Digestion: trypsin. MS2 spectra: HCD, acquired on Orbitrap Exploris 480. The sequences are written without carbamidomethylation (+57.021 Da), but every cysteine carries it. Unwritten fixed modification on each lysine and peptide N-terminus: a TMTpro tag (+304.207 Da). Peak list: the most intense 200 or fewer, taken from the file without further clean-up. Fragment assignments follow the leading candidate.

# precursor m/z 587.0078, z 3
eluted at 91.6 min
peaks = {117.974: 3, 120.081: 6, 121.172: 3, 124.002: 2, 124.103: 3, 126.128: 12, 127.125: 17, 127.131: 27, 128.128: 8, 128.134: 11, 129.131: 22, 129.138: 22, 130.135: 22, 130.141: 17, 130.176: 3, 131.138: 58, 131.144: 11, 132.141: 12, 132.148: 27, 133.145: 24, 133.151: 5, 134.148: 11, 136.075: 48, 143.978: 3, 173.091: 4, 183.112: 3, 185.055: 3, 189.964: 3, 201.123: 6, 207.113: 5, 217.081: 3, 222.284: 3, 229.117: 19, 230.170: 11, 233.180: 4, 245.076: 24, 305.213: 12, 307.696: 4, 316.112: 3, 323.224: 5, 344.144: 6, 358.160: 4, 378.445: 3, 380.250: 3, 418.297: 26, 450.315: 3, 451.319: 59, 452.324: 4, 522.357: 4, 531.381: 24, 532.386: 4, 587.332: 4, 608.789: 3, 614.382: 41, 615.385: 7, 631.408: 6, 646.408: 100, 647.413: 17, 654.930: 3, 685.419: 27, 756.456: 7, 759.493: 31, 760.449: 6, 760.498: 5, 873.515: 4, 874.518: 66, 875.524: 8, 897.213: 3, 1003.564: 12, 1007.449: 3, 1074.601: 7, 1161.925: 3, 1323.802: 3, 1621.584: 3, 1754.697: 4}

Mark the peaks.
451.319 → y1 +K
614.382 → y2 +Y
307.696 → y2^2
685.419 → y3 +A
756.456 → y4 +A
418.297 → b1 +L
531.381 → b2 +L
646.408 → b3 +D
759.493 → b4 +L
874.518 → b5 +D
1003.564 → b6 +E
1074.601 → b7 +A
201.123 → internal-LD-CO
217.081 → internal-DE-CO
229.117 → internal-LD
245.076 → internal-DE
316.112 → internal-DEA
344.144 → internal-DLD
358.160 → internal-LDE
136.075 → Y immonium
305.213 → intact tag
126.128 → tag reporter
127.125 → tag reporter
127.131 → tag reporter
128.128 → tag reporter
128.134 → tag reporter
129.131 → tag reporter
129.138 → tag reporter
130.135 → tag reporter
130.141 → tag reporter
131.138 → tag reporter
131.144 → tag reporter
132.141 → tag reporter
132.148 → tag reporter
133.145 → tag reporter
133.151 → tag reporter
134.148 → tag reporter
452.324 → y1 iso1
532.386 → b2 iso1
615.385 → y2 iso1
647.413 → b3 iso1
760.498 → b4 iso1
875.524 → b5 iso1

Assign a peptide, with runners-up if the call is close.
LLDLDEAAYK
Match confidence: 0.99

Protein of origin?
Growth arrest-specific protein 6 (GAS6, Q14393), residues 652 to 661.